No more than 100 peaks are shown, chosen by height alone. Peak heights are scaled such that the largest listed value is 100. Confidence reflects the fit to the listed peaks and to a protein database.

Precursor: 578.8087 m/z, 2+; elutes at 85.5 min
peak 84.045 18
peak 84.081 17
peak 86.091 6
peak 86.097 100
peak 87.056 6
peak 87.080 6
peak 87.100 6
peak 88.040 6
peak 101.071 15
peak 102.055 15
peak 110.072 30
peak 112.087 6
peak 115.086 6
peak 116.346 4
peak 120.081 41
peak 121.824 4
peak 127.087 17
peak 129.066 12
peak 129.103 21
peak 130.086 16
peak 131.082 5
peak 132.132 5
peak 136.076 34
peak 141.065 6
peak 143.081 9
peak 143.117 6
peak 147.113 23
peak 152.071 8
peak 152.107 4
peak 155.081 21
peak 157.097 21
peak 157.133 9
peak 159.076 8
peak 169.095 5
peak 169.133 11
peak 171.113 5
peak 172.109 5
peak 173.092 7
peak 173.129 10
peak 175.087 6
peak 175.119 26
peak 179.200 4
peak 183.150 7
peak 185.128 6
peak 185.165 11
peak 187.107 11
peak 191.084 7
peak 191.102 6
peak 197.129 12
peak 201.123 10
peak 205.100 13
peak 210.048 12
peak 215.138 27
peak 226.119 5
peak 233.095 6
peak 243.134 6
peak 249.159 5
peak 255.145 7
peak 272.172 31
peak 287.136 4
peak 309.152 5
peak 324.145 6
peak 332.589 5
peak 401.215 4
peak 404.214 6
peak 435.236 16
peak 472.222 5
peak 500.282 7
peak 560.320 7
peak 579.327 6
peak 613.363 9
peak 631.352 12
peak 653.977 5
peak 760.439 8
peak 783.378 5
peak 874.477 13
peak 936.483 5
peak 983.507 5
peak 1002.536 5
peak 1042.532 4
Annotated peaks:
| m/z | ion |
|---|---|
| 175.119 | y1 +R |
| 272.172 | y2 +P |
| 401.215 | y3 +E |
| 500.282 | y4 +V |
| 613.363 | y5 +L |
| 760.439 | y6 +F |
| 874.477 | y7 +N |
| 1002.536 | y8 +Q |
| 155.081 | b2 +GP |
| 127.087 | a2 |
| 255.145 | a3 |
| 84.045 | imm. E-H2O |
| 86.097 | imm. L/I |
| 87.056 | imm. N |
| 101.071 | imm. Q |
| 102.055 | imm. E |
| 112.087 | imm. R-NH3 |
| 120.081 | imm. F |
| 87.100 | imm. L/I isotope |
Likeliest peptide: GPQNFLVEPR
Estimated probability: 0.99
Chemical formula: C52H81N15O15 | Monoisotopic mass: 1155.6037 Da | Precursor error: -0.7 ppm | Cleavages seen: 8 of 9 | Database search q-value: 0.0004 | From protein: Dynein heavy chain 1, axonemal (CELE_Y77E11A.7, U4PEX3) | Taxon: Caenorhabditis elegans | Measured neutral mass: 1155.603 Da | Order taken from the database: G1-P2

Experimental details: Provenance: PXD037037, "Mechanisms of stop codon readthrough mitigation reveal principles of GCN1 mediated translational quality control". Species listed for the study: Caenorhabditis elegans and Homo sapiens. The digestion used trypsin. The instrument in this experiment was Q Exactive HF; ions were fragmented by HCD.